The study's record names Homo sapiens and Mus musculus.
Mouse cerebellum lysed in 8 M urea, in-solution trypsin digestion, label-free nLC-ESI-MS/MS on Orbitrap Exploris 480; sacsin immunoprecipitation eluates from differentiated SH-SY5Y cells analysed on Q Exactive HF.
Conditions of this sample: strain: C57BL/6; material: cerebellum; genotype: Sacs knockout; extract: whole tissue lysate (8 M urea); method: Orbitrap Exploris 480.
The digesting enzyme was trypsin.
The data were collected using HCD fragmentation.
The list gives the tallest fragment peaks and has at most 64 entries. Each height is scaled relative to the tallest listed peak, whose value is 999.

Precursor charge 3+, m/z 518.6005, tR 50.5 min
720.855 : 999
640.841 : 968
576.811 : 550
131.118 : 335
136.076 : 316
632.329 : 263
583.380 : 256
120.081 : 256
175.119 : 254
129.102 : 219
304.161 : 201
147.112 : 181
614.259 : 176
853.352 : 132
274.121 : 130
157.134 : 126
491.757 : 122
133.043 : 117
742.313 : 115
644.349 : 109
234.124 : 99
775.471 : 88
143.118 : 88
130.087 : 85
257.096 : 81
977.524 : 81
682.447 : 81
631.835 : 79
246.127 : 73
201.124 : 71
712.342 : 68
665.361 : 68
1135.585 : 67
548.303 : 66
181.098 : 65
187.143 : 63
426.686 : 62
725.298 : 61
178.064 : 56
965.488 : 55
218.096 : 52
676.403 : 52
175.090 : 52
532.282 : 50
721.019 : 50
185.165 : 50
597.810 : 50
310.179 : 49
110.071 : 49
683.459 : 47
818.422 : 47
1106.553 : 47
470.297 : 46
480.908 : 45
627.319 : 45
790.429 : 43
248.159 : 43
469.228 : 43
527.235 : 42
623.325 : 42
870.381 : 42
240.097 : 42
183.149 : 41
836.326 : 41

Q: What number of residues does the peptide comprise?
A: A total of 12 residues.

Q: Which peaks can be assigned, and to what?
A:
y11^2+	720.86
y10^2+	640.84
y9^2+	576.81
y10-NH3^2+	632.33
immonium F	120.08
y1	175.12
y2	304.16
b2	274.12
y7^2+	491.76
immonium C(cam)	133.04
y10-H2O^2+	631.84
a2	246.13
y11-NH3^2+	712.34
y9-NH3	1135.59
y8^2+	548.30
y7-NH3	965.49
y6-NH3	818.42
y11^3+	480.91

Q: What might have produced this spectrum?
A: LC(cam)QGLFFRVEER, secure